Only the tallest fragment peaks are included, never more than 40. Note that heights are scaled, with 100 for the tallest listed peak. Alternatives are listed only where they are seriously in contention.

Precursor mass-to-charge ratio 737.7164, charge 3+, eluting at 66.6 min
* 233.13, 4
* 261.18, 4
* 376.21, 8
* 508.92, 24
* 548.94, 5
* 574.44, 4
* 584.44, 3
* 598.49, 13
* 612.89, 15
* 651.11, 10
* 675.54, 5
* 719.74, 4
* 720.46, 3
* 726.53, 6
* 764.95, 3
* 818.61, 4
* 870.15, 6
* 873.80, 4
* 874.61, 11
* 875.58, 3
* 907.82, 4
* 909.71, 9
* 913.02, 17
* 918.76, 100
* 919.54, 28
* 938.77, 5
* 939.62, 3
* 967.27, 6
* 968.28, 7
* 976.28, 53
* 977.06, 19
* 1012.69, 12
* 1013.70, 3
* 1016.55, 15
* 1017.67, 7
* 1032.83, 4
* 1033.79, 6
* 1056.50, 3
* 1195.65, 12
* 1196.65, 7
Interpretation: FLDPPLHEFVPTEDADIKK
Match probability: 0.99
Modified residues: none; Molecular formula: C103H155N23O31; Calculated monoisotopic mass: 2210.1259 Da; Cleavages seen: 8 of 18; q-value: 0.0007; Source protein: Pyruvate, phosphate dikinase (SAMN02745229_00955, A0A1M5W8Z3)
What each peak is: y5 = 574.44, y7 = 818.61, y9 = 1016.55, y9 2+ = 508.92, y13 2+ = 764.95, y15 2+ = 870.15, y16 2+ = 918.76, y16 3+ = 612.89, y17 2+ = 976.28, y17 3+ = 651.11, b2 = 261.18, b3 = 376.21, b9 2+ = 548.94, b10 = 1195.65, b10 2+ = 598.49, y16-H2O 2+ = 909.71, a2 = 233.13, y9 M+1 = 1017.67, b10 M+1 = 1196.65

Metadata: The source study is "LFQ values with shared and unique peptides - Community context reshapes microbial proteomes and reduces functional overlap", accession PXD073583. Conditions of this sample: medium: YCFA medium. The enzyme used for digestion was trypsin. Method used for fragmentation: CID. The fragment scans are low resolution (about ±0.5 m/z).